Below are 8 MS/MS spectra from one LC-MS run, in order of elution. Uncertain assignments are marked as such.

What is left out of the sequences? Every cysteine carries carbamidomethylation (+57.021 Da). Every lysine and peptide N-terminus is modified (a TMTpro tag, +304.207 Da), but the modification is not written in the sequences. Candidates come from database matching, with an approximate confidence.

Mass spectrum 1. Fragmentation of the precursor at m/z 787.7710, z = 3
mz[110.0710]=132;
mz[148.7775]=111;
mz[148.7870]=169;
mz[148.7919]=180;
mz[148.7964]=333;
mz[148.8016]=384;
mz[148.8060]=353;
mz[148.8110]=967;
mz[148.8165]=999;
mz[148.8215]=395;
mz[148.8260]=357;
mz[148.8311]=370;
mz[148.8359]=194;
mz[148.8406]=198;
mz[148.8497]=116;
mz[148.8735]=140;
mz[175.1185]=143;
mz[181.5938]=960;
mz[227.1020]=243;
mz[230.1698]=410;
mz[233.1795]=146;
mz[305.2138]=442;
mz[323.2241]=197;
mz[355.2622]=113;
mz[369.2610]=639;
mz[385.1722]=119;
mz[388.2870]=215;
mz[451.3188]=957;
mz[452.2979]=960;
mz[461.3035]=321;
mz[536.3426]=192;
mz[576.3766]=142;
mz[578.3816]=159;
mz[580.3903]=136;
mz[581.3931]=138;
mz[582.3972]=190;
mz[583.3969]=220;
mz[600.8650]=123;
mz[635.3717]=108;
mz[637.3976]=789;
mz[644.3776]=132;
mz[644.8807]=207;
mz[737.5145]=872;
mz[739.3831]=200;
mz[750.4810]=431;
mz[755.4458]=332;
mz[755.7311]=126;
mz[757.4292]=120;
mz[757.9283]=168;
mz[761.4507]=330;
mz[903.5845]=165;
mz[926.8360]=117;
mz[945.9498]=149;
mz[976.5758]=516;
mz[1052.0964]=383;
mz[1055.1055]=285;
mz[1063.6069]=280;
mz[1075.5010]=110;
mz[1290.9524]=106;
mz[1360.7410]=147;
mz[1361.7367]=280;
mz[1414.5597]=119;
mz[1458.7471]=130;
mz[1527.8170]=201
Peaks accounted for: y1 +K at 451.3188 | y2 +W at 637.3976 | y3 +L at 750.4810 | y5 +PE at 976.5758 | y6 +S at 1063.6069 | y9 +PAE at 1360.7410 | b1 +K at 737.5145 | b1++ at 369.2610 | b3-H3PO4 at 903.5845 | b3-H3PO4++ at 452.2979 | b5-H3PO4++ at 536.3426 | b6-H3PO4++ at 600.8650 | b7-H3PO4++ at 644.3776 | b9-H3PO4++ at 757.4292 | int PAES at 385.1722 | whole tag at 305.2138 | b7-H3PO4++ isotope at 644.8807 | b9-H3PO4++ isotope at 757.9283
First choice: KPS(+79.97)PAESPELWK
Estimated confidence: 99%
Modified residues: phosphorylation on S3

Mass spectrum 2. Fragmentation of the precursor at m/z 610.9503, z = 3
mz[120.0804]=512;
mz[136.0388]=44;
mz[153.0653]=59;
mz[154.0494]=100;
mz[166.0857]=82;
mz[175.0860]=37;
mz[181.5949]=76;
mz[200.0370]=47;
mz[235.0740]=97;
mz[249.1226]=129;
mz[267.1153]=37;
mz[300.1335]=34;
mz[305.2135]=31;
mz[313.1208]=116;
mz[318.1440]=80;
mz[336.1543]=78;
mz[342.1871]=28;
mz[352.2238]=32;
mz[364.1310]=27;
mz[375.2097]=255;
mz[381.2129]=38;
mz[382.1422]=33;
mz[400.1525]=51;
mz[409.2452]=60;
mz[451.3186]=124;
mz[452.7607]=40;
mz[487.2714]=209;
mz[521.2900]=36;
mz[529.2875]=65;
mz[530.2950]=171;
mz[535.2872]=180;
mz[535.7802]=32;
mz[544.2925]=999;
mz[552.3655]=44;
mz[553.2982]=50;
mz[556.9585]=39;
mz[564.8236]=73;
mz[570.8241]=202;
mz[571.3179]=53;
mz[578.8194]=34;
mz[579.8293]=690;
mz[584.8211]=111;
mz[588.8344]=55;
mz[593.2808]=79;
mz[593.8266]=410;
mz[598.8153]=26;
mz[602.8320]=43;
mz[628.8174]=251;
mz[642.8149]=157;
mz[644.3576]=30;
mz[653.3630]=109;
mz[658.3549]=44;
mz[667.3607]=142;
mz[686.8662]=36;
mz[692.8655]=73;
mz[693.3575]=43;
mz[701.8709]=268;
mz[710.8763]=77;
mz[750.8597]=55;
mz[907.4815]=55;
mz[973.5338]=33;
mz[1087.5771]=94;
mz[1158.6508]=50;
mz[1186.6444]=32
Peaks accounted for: y1 +F at 166.0857 | y2 +M(+15.99) at 313.1208 | y3 +S at 400.1525 | b3++ +RIE at 352.2238 | b5++ +GG at 409.2452 | b6++ +S at 452.7607 | b8++ +S(+79.97)N at 593.2808 | b9++ +V at 642.8149 | y2-CH4SO at 249.1226 | y3-CH4SO at 336.1543 | y3-H2O at 382.1422 | b7-H3PO4 at 973.5338 | b7-H3PO4++ at 487.2714 | b8-H3PO4 at 1087.5771 | b8-H3PO4++ at 544.2925 | b9-H3PO4 at 1186.6444 | b9-H3PO4++ at 593.8266 | b10-H3PO4++ at 667.3607 | b11-H3PO4++ at 710.8763 | b11-H2O++ at 750.8597 | int SM(+15.99) at 235.0740 | immonium F at 120.0804 | whole tag at 305.2135
First choice: RIEGGSS(+79.97)NVFSM(+15.99)F
Estimated confidence: 85%
Next best: RIEGGS(+79.97)SNVFSM(+15.99)F [10%]
Same sequence; the site is what is uncertain.
Modified residues: phosphorylation on S7 and oxidation on M12

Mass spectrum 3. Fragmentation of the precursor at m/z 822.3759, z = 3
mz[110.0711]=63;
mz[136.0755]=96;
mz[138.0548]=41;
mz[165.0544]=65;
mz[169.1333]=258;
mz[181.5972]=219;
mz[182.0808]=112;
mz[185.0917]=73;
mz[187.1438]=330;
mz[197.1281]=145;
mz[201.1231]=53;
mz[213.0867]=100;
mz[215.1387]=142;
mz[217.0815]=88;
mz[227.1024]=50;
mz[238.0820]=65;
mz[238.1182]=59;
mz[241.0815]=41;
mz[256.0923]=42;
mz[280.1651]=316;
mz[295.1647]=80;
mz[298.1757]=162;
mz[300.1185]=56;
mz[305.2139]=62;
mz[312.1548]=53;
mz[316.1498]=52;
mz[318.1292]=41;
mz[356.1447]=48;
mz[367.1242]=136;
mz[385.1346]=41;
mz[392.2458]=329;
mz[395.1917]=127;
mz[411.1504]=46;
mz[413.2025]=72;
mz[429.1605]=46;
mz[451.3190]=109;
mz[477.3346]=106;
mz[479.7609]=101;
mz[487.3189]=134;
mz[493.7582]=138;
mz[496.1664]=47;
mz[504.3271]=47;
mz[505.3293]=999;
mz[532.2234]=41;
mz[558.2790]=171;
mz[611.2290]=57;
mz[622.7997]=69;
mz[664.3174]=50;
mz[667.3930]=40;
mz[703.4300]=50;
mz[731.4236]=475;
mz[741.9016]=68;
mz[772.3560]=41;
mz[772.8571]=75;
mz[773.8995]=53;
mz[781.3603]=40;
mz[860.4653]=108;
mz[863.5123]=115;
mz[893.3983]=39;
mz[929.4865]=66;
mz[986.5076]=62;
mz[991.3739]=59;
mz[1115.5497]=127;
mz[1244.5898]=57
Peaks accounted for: y1 +Y at 182.0808 | y2 +L at 295.1647 | b1 +S at 392.2458 | b2 +L at 505.3293 | b4 +PE at 731.4236 | b5 +E at 860.4653 | b2-H2O at 487.3189 | b6-H3PO4 at 929.4865 | b7-H3PO4 at 986.5076 | b8-H3PO4 at 1115.5497 | b9-H3PO4 at 1244.5898 | a2 at 477.3346 | a4 at 703.4300 | int PVT-H2O at 280.1651 | int PVT at 298.1757 | int TDT-H2O at 300.1185 | int VDP at 312.1548 | int DTV at 316.1498 | int TDT at 318.1292 | int PEE at 356.1447 | int TVDP at 413.2025 | immonium Y at 136.0755 | whole tag at 305.2139
First choice: SLPEES(+79.97)GEETDTVDPVTLY
Estimated confidence: 99%
Modified residues: phosphorylation on S6

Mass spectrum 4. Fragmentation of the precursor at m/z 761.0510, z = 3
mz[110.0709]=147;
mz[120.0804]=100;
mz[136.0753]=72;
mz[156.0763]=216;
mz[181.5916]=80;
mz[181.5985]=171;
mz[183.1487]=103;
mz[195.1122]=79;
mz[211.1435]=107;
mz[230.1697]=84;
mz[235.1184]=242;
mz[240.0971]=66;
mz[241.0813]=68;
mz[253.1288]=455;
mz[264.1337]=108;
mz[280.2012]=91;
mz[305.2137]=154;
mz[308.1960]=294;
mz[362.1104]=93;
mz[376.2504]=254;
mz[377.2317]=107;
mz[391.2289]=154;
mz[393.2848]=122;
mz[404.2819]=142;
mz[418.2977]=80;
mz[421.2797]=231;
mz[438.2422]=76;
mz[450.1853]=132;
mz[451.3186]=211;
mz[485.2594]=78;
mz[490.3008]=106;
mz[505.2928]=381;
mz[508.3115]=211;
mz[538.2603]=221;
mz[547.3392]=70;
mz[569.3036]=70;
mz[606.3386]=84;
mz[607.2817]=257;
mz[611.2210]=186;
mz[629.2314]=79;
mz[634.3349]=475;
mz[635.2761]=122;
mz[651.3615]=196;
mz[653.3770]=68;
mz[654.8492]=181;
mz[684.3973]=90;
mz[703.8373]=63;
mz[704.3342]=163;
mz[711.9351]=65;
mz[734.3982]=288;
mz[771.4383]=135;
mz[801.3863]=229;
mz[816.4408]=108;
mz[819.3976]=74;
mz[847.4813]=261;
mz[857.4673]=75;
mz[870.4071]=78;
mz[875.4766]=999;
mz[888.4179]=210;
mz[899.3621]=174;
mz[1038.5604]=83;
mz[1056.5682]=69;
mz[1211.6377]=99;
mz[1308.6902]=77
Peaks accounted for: y1 +H at 156.0763 | y2 +P at 253.1288 | y5 +PST at 538.2603 | y8 +PPS(+79.97) at 899.3621 | y8++ at 450.1853 | y13++ at 703.8373 | b1 +A at 376.2504 | b2 +E at 505.2928 | b3 +E at 634.3349 | b5 +QL at 875.4766 | y2-H2O at 235.1184 | y6-H3PO4 at 607.2817 | y7-H3PO4 at 704.3342 | y8-H3PO4 at 801.3863 | y9-H3PO4 at 888.4179 | y12-H3PO4 at 1211.6377 | y13-H3PO4 at 1308.6902 | y13-H3PO4++ at 654.8492 | b5-H2O at 857.4673 | a3 at 606.3386 | a5 at 847.4813 | int LP-CO at 183.1487 | int PP at 195.1122 | int LP at 211.1435 | int LPP at 308.1960 | int PPS(+79.97) at 362.1104 | int LPPL at 421.2797 | int PPLLS at 508.3115 | immonium H at 110.0709 | whole tag at 305.2137
First choice: AEEQLPPLLSPPS(+79.97)PSTPH
Estimated confidence: 95%
Modified residues: phosphorylation on S13

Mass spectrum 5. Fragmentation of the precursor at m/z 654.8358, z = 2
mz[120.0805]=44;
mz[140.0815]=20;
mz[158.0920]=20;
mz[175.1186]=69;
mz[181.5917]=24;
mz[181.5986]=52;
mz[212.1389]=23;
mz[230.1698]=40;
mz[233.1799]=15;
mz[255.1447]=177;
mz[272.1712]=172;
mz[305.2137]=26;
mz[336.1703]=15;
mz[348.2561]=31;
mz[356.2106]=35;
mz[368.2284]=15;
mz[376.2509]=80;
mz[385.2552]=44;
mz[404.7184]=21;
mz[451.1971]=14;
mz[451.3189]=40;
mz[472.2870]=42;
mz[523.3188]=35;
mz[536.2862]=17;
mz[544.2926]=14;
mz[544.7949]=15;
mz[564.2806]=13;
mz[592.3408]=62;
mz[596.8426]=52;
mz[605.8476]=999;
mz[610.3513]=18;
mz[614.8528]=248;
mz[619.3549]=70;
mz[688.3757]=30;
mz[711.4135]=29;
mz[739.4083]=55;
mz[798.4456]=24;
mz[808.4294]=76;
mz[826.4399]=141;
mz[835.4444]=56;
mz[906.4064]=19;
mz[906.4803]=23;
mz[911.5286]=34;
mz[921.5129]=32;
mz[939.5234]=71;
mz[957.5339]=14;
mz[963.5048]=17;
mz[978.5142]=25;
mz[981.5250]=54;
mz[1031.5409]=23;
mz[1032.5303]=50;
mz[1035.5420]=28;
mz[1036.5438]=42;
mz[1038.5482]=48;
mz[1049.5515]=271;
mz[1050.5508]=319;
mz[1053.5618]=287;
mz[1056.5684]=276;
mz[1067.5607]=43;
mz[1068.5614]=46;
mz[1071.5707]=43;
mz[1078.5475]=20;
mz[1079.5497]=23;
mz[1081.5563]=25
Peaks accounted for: y1 +R at 175.1186 | y2 +P at 272.1712 | y3 +L at 385.2552 | y4 +S at 472.2870 | y5 +F at 619.3549 | b1 +A at 376.2509 | b2 +F at 523.3188 | y1-NH3 at 158.0920 | y2-NH3 at 255.1447 | y3-NH3 at 368.2284 | y6-H3PO4 at 688.3757 | y7-H3PO4 at 835.4444 | b3-H3PO4 at 592.3408 | b4-H3PO4 at 739.4083 | b5-H3PO4 at 826.4399 | b5-H2O at 906.4064 | b6-H3PO4 at 939.5234 | a1 at 348.2561 | parent-H3PO4++ at 605.8476 | immonium F at 120.0805 | whole tag at 305.2137
First choice: AFS(+79.97)FSLPR
Estimated confidence: 99%
Modified residues: phosphorylation on S3

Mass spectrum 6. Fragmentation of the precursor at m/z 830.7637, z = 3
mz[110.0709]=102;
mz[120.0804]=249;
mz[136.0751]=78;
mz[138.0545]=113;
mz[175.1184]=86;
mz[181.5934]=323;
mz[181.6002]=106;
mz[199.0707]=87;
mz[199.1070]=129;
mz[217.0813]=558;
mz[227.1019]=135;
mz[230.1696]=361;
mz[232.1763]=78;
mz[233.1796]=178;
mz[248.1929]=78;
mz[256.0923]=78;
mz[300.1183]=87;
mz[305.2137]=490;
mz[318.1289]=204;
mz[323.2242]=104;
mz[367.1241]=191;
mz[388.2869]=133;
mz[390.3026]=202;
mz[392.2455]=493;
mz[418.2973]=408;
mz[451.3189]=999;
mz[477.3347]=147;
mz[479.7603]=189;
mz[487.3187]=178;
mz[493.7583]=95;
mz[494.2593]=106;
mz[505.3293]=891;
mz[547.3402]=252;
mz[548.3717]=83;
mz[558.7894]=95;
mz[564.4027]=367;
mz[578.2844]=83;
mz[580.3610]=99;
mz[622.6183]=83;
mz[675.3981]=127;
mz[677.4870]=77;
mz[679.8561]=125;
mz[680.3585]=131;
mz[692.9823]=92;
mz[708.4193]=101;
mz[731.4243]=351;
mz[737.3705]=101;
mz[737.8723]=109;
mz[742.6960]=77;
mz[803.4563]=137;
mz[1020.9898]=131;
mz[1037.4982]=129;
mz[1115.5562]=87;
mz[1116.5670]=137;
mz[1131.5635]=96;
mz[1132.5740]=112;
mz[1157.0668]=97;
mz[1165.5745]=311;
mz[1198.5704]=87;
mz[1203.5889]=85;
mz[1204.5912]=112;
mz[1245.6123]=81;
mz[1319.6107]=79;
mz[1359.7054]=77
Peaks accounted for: y1 +K at 451.3189 | y2 +E at 580.3610 | y3 +Q at 708.4193 | y7++ at 558.7894 | y8 +E at 1245.6123 | y9++ +L at 679.8561 | y10++ +D at 737.3705 | b1 +L at 418.2973 | b2 +E at 547.3402 | b3 +Q at 675.3981 | b4 +Q at 803.4563 | b7 +VDD at 1132.5740 | b7-NH3 at 1115.5562 | a1 at 390.3026 | whole tag at 305.2137 | y9++ isotope at 680.3585 | y10++ isotope at 737.8723
First choice: LEQQVDDLEGSLEQEK + a sodium ion in place of a proton (+21.982 Da) (site open)
Estimated confidence: 90%

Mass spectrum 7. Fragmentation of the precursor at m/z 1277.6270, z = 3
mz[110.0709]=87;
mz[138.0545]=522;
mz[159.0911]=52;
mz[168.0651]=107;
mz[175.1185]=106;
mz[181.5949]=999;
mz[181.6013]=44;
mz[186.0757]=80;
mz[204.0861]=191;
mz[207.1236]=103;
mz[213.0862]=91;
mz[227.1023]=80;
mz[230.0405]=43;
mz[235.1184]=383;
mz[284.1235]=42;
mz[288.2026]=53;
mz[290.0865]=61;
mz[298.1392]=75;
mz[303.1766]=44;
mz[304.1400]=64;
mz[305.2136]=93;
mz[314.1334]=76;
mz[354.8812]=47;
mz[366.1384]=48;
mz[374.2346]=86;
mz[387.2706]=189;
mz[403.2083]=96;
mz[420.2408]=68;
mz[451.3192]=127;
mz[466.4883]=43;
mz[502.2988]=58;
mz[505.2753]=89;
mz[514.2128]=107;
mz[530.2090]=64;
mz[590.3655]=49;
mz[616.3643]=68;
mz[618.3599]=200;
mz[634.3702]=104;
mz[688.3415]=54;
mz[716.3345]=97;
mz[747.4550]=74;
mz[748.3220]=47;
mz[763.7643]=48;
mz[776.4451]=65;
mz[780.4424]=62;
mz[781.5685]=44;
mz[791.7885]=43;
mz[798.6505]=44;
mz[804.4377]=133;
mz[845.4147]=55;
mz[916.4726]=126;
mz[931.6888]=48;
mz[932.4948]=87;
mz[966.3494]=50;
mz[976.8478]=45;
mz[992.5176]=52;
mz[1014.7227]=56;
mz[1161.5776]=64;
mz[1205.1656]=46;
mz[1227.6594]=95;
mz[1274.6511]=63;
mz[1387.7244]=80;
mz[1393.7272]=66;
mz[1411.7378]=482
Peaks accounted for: y1 +R at 175.1185 | y2 +I at 288.2026 | y3 +V at 387.2706 | y4 +D at 502.2988 | y8 at 916.4726 | y11 +PTL at 1227.6594 | y13 +PS at 1411.7378 | b3 +S(+79.97)ML at 716.3345 | y13-H2O at 1393.7272 | b2-H3PO4 at 505.2753 | b3-H3PO4 at 618.3599 | b4-H3PO4 at 804.4377 | b5-H3PO4 at 932.4948 | b9-H3PO4 at 1274.6511 | b10-H3PO4 at 1387.7244 | a3 at 688.3415 | int AEP at 298.1392 | int PDT at 314.1334 | int PDTAE at 514.2128 | int PSTED at 530.2090 | immonium H at 110.0709 | immonium W at 159.0911 | whole tag at 305.2136
First choice: S(+79.97)MLWQGDGLLPDTAEPHSVPSPTLPSTEDVIR with an M+1 precursor
Estimated confidence: 90%
Modified residues: phosphorylation on S1

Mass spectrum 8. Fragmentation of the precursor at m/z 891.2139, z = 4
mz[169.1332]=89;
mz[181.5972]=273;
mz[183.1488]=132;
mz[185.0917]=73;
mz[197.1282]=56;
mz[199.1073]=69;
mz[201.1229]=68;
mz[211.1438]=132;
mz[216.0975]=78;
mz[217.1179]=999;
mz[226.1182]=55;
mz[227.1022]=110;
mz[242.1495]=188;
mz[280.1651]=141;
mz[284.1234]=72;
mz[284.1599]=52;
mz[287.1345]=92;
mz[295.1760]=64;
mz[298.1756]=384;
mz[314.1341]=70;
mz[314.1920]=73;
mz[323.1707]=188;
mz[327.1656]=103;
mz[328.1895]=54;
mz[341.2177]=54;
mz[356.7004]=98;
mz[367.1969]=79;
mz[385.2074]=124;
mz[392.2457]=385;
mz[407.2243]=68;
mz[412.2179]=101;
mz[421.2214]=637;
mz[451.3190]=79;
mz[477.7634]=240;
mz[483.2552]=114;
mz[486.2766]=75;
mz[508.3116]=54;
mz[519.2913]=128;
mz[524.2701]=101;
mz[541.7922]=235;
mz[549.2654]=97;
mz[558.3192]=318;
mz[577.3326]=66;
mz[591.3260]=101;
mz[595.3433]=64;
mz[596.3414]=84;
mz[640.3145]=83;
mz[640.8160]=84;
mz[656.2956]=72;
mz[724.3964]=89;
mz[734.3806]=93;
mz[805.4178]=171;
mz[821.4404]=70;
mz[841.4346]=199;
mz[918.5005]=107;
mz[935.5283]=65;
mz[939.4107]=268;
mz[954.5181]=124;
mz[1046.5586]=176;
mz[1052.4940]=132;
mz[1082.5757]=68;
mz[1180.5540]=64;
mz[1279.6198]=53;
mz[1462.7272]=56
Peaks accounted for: y2 +PT at 217.1179 | b1 +S at 392.2457 | b3 +PS(+79.97) at 656.2956 | b6 +PGE at 939.4107 | b7 +L at 1052.4940 | b8 +Q at 1180.5540 | b9 +V at 1279.6198 | y2-H2O at 199.1073 | y3-H2O at 327.1656 | b3-H3PO4 at 558.3192 | b6-H3PO4 at 841.4346 | b7-H3PO4 at 954.5181 | b8-H3PO4 at 1082.5757 | int PGA at 226.1182 | int LSP-H2O at 280.1651 | int PGE at 284.1234 | int PVS at 284.1599 | int SQA at 287.1345 | int LSP at 298.1756 | int SPE at 314.1341 | int PPGA at 323.1707 | int LQV at 341.2177 | int SPLS at 385.2074 | int PVSQ at 412.2179 | int PVSQA at 483.2552 | int PLSPL at 508.3116 | int PPGAPV at 519.2913 | int PLSPE at 524.2701 | int PEPPGA at 549.2654 | int PLSPLS at 595.3433 | int PVSQAL at 596.3414
First choice: SPS(+79.97)PGELQVLSPLSPLSPEPPGAPVSQALQPT
Estimated confidence: 60%
Next best: another sequence or form [40%]

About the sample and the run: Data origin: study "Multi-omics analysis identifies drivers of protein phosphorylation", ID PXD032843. Organism(s): Mus musculus. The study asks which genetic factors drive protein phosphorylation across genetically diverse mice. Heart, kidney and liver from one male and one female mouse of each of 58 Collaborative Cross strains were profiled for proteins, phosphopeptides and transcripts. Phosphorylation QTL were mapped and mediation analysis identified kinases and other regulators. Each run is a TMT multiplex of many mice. Conditions of this sample: strain: Collaborative Cross strains (mixed in multiplex); material: heart; treatment: fasted 6 hours; extract: Fe-NTA phosphopeptide enrichment; multiplexed samples: male and female mice of 58 Collaborative Cross strains plus pooled reference. The peptides come from proteins digested with trypsin. Acquired with HCD fragmentation.